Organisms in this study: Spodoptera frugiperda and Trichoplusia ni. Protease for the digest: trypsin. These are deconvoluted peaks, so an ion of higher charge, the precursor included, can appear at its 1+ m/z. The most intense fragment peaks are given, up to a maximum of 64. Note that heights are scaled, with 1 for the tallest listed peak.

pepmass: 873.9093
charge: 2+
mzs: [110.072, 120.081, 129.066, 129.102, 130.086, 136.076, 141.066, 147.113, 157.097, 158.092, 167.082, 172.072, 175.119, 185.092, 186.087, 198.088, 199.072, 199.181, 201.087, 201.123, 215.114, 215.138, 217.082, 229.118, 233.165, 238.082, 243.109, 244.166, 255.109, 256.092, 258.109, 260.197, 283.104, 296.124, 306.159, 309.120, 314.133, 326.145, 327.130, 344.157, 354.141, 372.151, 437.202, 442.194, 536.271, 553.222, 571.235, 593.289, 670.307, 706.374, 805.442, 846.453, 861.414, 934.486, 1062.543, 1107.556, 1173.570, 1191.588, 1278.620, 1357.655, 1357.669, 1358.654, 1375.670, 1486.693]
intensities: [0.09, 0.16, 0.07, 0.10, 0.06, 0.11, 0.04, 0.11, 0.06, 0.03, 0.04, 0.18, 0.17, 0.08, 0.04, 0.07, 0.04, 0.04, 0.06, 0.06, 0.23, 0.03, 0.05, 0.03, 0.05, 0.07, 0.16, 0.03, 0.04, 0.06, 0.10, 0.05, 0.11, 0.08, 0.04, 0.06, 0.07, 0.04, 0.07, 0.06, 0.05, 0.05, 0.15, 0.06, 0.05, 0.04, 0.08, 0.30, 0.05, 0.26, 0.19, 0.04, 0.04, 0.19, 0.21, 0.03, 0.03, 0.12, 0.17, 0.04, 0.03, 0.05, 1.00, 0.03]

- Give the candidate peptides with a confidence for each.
  GGGAEPSEQEVLGVMMR
Probability correct: 0.99

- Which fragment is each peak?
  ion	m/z
y12+	1375.67
y5+	593.29
y6+	706.37
a4+	215.11
y9+	1062.54
y7+	805.44
y8+	934.49
b3+	172.07
y11+	1278.62
y1+	175.12
b4+	243.11
y3+	437.20
y10+	1191.59
GV-CO internal	129.10
EQ internal	258.11
EPS-H2O internal	296.12
PSEQE internal	571.24
PS internal	185.09
EPS internal	314.13
GA internal	129.07
EV-CO internal	201.12
a5+	344.16
PSEQ internal	442.19
AE internal	201.09
GV internal	157.10
b5-H2O+	354.14
b5+	372.15
SE internal	217.08
PSEQEV internal	670.31
y12-NH3+	1358.65
y4+	536.27
y2+	306.16
y12-H2O+	1357.66
SE-H2O internal	199.07
PS-H2O internal	167.08
GGA internal	186.09
y13-H2O+	1486.69
EV internal	229.12
y10-H2O+	1173.57
y1-NH3+	158.09

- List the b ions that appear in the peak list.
  b3, b4 and b5.

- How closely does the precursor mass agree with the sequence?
  The theoretical m/z is 873.9111, which gives an error of -2.1 ppm.